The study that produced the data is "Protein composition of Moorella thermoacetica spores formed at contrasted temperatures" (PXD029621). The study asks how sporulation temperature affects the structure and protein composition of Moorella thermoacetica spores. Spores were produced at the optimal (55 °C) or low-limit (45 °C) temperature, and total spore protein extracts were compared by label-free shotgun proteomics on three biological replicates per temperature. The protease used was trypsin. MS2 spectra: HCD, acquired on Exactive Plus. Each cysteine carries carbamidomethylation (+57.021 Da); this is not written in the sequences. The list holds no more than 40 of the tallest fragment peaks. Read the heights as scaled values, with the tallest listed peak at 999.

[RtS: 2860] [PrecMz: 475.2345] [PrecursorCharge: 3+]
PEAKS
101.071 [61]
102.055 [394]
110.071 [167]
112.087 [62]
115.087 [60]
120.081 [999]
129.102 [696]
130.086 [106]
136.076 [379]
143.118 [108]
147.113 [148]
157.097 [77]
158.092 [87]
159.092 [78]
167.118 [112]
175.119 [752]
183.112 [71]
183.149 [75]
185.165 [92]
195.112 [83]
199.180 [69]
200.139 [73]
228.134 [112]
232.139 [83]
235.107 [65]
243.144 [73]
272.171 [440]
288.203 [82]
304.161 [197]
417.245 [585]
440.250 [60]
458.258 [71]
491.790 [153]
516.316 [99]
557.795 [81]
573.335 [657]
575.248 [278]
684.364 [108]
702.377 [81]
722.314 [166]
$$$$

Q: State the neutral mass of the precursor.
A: 1422.682 Da; that is (m/z − 1.00728) times 3.

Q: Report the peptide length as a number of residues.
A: It has 12 residues.

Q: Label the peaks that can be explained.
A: 175.119 y1 +R; 304.161 y2 +E; 417.245 y3 +L; 516.316 y4 +V; 573.335 y5 +G; 702.377 y6 +E; 575.248 b5; 722.314 b6 +F; 158.092 y1-17; 684.364 y6-18; 129.102 internal GV-28; 157.097 internal GV; 102.055 immonium E; 112.087 immonium R-17; 120.081 immonium F

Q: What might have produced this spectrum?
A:
1) KMQ(deam)ADFEGVLER [95%]

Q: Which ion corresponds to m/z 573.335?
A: m/z 573.335 is identified as y5, representing the last 5 residues (GVLER), charge 1+.

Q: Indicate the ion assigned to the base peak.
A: The peak at m/z 120.081 is the ion immonium F, which here means the immonium ion of phenylalanine.

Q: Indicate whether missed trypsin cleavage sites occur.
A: 1: after K1.